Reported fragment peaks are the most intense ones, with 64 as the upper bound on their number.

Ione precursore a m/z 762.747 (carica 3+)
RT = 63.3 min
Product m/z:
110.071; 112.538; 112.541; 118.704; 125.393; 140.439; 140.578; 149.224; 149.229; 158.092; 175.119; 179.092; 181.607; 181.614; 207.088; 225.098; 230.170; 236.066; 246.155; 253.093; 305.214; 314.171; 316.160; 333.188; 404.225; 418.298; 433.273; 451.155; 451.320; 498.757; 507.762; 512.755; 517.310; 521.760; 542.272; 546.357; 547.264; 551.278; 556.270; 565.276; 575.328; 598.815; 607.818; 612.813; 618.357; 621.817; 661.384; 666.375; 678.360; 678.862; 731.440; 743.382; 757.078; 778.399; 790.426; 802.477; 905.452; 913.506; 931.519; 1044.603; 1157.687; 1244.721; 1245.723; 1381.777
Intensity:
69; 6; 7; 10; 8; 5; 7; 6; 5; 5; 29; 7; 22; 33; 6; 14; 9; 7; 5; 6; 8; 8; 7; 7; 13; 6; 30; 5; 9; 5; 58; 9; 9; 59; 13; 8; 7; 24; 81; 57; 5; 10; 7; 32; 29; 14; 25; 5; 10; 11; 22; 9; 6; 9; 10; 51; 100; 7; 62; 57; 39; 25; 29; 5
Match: (tmtpro)-QLDEDHSLLEALTLASAR
Assignment confidence: 99%
Other contenders: none close
Matched intensity: 77%; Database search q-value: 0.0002; Protein's organism: Homo sapiens; Neutral mass: 2285.219 Da; Order not shown by the fragments: none
Peak assignments: {"y1": 175.119, "y2": 246.155, "y3": 333.188, "y4": 404.225, "y5": 517.310, "y6": 618.357, "y7": 731.440, "y8": 802.477, "y9": 931.519, "y10": 1044.603, "y11": 1157.687, "y12": 1244.721, "y13": 1381.777, "b1": 433.273, "b2": 546.357, "b3": 661.384, "b4": 790.426, "b5": 905.452, "b6^2+": 521.760, "b7^2+": 565.276, "b8^2+": 621.817, "b9^2+": 678.360, "b11^2+": 778.399, "y1-NH3": 158.092, "y3-NH3": 316.160, "y9-H2O": 913.506, "b6-H2O^2+": 512.755, "b7-H2O^2+": 556.270, "b8-H2O^2+": 612.813, "prec-NH3^3+": 757.078, "int(HS-H2O)": 207.088, "int(HS)": 225.098, "int(DH)": 253.093, "int(LEA)": 314.171, "imm. H": 110.071, "whole tag": 305.214, "b9^2+ isotope": 678.862, "y12 isotope": 1245.723}

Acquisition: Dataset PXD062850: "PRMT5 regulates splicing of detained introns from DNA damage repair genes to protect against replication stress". This one is from Homo sapiens. Sample conditions: material: Merkel cell carcinoma cells. Protease used: trypsin. Acquisition details: instrument Orbitrap Eclipse, fragmentation HCD.